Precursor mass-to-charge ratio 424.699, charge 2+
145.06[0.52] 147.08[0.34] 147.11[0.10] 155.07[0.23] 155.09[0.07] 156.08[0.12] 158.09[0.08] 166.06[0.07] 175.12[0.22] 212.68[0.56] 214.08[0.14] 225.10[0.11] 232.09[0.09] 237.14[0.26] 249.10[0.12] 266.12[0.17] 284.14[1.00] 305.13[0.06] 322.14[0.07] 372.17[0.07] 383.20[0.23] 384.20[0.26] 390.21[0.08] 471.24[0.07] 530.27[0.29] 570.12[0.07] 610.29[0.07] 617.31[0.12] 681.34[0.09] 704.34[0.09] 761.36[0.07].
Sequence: SGSSFVHQ
Confidence: firm
Mods: none
Formula: C36H53N11O13
Monoisotopic mass: 847.3824 Da
Backbone bonds with an ion: 7 of 7
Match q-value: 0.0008
Protein match: E3 SUMO-protein ligase RanBP2 (RANBP2, P49792)
Organism: Homo sapiens
Cleavage: one end was not made by the enzyme
Residues the ladder does not order: none
Assigned peaks:
145.06[0.52] [b2] 147.08[0.34] [y1] 147.11[0.10] [unknown] 155.07[0.23] [unknown] 155.09[0.07] [unknown] 156.08[0.12] [unknown] 158.09[0.08] [unknown] 166.06[0.07] [unknown] 175.12[0.22] [unknown] 212.68[0.56] [unknown] 214.08[0.14] [b3-H2O] 225.10[0.11] [unknown] 232.09[0.09] [b3] 237.14[0.26] [int(VH)] 249.10[0.12] [unknown] 266.12[0.17] [y2-H2O] 284.14[1.00] [y2] 305.13[0.06] [unknown] 322.14[0.07] [int(SSF)] 372.17[0.07] [unknown] 383.20[0.23] [y3] 384.20[0.26] [int(FVH)] 390.21[0.08] [unknown] 471.24[0.07] [int(SFVH)] 530.27[0.29] [y4] 570.12[0.07] [unknown] 610.29[0.07] [unknown] 617.31[0.12] [y5] 681.34[0.09] [unknown] 704.34[0.09] [y6] 761.36[0.07] [y7].

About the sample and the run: The biological source of the sample is Homo sapiens. Sample details: material: cells; extract: streptavidin pull-down of biotinylated proteins. Protease used: trypsin. The mass spectrometer was Q Exactive HF. These are deconvoluted peaks, so an ion of higher charge, the precursor included, can appear at its 1+ m/z.